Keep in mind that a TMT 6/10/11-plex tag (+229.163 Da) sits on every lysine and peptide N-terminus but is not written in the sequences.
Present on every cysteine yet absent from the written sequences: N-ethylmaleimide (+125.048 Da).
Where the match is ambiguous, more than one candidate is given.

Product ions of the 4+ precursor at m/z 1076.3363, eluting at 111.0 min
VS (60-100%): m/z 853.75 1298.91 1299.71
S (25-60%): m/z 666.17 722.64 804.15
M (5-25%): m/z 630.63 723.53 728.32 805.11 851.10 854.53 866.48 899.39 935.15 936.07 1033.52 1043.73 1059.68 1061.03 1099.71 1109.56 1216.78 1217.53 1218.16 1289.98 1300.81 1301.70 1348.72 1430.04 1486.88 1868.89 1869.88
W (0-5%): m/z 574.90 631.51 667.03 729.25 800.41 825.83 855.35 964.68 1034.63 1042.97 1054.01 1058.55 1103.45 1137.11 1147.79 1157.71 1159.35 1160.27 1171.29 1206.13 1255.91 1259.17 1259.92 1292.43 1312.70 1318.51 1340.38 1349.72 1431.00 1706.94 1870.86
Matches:
1) KGSITSVQ(+0.98)AIYVPADDLTDPAPATTFAHLDATTVLSR	very low
Observed mass: 4301.316 Da
Identified fragments: y12²⁺ or b9²⁺ at 666.17; y23-H2O³⁺ or b11²⁺ at 804.15; y16²⁺ at 851.10; b12²⁺ at 853.75; y25³⁺ at 866.48; y18²⁺ at 935.15; y20²⁺ at 1042.97; y21²⁺ at 1099.71; b18²⁺ at 1160.27; b19²⁺ at 1217.53; y25²⁺ at 1298.91; y12-H2O at 1312.70; y27²⁺ at 1430.04; b12 at 1706.94; y18 at 1868.89; y18+i at 1869.88

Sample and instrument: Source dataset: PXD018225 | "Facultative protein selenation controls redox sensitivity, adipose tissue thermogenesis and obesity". The sample was taken from Mus musculus. The study developed a mass spectrometric method to detect selenium incorporated into proteins in place of sulfur, focusing on thermogenic adipose tissue in mice. It examined facultative selenocysteine incorporation at cysteine sites such as UCP1 C253 and the effect of dietary selenium supplementation. Protein cleavage by trypsin. Mass spectrometer LTQ Orbitrap Velos, fragmentation CID. Fragment masses are of low resolution, good to about 0.5 m/z.